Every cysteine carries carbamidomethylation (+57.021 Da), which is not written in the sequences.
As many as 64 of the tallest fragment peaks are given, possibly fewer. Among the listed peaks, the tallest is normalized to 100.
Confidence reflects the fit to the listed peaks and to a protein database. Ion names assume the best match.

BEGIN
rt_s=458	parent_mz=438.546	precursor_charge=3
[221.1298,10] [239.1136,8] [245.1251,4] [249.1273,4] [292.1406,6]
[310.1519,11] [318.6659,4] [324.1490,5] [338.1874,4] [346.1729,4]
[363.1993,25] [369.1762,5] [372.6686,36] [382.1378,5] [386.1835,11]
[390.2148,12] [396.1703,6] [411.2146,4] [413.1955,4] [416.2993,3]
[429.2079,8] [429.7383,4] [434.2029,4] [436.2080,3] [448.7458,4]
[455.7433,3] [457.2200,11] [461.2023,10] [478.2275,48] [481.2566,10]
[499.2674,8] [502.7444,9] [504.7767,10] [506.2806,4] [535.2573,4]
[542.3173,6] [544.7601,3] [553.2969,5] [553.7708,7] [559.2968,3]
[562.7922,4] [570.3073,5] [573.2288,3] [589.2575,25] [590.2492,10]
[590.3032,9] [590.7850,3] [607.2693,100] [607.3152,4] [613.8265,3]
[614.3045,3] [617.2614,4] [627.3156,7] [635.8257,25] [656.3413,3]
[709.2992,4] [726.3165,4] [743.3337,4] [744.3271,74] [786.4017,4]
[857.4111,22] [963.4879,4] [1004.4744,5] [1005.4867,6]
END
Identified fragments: 363.1993: y3 +TSR | 478.2275: y4 +D | 607.2693: y5 +E | 744.3271: y6 +H | 372.6686: y6++ | 857.4111: y7 +I | 429.2079: y7++ | 1004.4744: y8 +F | 502.7444: y8++ | 310.1519: b3 +AHT | 457.2200: b4 +F | 570.3073: b5 +I | 245.1251: y2-NH3 | 346.1729: y3-NH3 | 461.2023: y4-NH3 | 589.2575: y5-H2O | 590.2492: y5-NH3 | 726.3165: y6-H2O | 544.7601: y9-NH3++ | 292.1406: b3-H2O | 239.1136: HT internal | 382.1378: HED internal | 386.1835: HTF internal | 499.2674: HTFI internal | 1005.4867: y8 iso1
Best hit: AHTFIHEDTSR
Match confidence: 99%
Mods: none
Chemical formula: C56H84N18O19
Explained intensity: 68%
Backbone bonds with an ion: 6 of 10
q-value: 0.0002

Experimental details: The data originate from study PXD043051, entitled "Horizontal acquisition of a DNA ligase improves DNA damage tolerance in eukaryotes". The biological material was derived from Adineta vaga. Conditions of this sample: material: whole animal soluble protein extract. The proteins had been digested by trypsin. The instrument used was timsTOF Pro.